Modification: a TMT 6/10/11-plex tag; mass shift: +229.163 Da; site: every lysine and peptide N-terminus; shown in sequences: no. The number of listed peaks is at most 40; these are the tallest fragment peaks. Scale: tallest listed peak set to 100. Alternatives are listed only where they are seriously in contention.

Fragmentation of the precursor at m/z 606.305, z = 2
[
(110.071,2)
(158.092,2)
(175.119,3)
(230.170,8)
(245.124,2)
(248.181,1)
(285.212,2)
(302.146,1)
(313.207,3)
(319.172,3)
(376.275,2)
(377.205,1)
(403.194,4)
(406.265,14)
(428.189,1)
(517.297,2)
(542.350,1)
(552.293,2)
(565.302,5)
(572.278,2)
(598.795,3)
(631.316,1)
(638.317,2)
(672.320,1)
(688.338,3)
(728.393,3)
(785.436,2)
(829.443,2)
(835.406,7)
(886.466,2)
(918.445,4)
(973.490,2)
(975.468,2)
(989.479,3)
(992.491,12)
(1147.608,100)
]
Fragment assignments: y1 +R (175.119), y3 +GS (319.172), y7 (631.316), y8 +G (688.338), y9 +F (835.406), b1 +M[+15.9949] (377.205), b4 +FGG (638.317), y1-NH3 (158.092), y2-NH3 (245.124), y3-NH3 (302.146), y4-NH3 (403.194), b3-CH4SO (517.297), b6-CH4SO (728.393), b7-CH4SO (829.443), b8-CH4SO (886.466), b9-CH4SO (973.490), intact tag (230.170)
Possible identities:
- M[+15.9949]FGGPGTGSR 0.90
Matched intensity: 22% | Source protein: Vimentin (VIM, A0A8C0N8E3) | Observed mass: 1210.595 Da

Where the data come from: The sample is from Canis lupus familiaris. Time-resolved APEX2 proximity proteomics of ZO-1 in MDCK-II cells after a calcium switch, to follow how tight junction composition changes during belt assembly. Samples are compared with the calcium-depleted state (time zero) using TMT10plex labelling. The sample: strain: MDCK-II. Enzyme used for proteolysis: trypsin. Mass spectrometer used: Orbitrap Fusion Lumos.